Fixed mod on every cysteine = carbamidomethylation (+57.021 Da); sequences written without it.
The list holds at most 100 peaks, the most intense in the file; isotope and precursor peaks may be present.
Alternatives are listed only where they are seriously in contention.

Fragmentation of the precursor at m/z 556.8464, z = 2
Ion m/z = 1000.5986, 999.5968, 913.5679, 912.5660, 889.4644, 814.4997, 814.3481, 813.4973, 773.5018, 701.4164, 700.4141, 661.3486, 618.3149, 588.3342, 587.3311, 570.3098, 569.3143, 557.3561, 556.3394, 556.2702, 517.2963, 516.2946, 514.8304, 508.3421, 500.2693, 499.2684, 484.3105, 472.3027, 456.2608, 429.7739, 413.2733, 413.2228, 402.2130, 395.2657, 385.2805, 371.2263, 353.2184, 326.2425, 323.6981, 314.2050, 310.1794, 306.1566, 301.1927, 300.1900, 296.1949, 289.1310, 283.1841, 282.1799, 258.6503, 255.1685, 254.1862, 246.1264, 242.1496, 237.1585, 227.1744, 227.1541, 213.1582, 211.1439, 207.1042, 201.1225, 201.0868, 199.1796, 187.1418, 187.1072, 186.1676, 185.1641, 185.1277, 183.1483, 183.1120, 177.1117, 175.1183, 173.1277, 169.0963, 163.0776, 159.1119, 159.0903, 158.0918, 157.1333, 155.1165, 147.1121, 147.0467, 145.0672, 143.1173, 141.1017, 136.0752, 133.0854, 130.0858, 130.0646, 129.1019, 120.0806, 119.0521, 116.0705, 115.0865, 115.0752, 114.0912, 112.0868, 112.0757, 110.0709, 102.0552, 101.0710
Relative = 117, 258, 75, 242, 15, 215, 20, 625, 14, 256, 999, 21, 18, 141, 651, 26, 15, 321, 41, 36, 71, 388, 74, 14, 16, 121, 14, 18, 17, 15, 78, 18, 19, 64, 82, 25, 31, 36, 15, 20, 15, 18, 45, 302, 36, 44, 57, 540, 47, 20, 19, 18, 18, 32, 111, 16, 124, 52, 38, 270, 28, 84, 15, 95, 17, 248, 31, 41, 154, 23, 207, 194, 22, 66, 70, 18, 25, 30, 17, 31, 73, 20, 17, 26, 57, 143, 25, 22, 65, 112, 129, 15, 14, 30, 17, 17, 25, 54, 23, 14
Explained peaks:
175.1183 → y1
306.1566 → y2
516.2946 → y4
587.3311 → y5
700.4141 → y6
813.4973 → y7
912.5660 → y8
999.5968 → y9
201.1225 → b2
300.1900 → b3
413.2733 → b4
158.0918 → y1-NH3
289.1310 → y2-NH3
402.2130 → y3-NH3
499.2684 → y4-NH3
570.3098 → y5-NH3
183.1120 → b2-H2O
282.1799 → b3-H2O
395.2657 → b4-H2O
508.3421 → b5-H2O
173.1277 → a2
385.2805 → a4
141.1017 → internal-AP-CO
157.1333 → internal-LA-CO
159.1119 → internal-SV-CO
169.0963 → internal-AP
183.1483 → internal-PL-CO
185.1277 → internal-LA
185.1641 → internal-VI-CO
187.1072 → internal-SV
199.1796 → internal-IL-CO
211.1439 → internal-PL
213.1582 → internal-VI
227.1744 → internal-IL
326.2425 → internal-VIL
413.2228 → internal-APLM
112.0868 → imm(R-NH3)
186.1676 → internal-VI-CO M+1
283.1841 → b3-H2O M+1
301.1927 → b3 M+1
500.2693 → y4-NH3 M+1
517.2963 → y4 M+1
588.3342 → y5 M+1
701.4164 → y6 M+1
814.4997 → y7 M+1
913.5679 → y8 M+1
1000.5986 → y9 M+1
Candidate peptides:
  ISVILAPLMR | 99%
Formula: C51H93N13O12S | Theoretical neutral mass: 1111.6787 Da | Precursor error: -0.4 ppm | Intensity explained: 78% | Cleavages seen: 8 of 9 | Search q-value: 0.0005 | Observed mass: 1111.678 Da | Residues the ladder does not order: P7-L8

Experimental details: Proteins were cut into peptides with trypsin. Spectra were acquired by HCD fragmentation; the instrument was Q Exactive HF.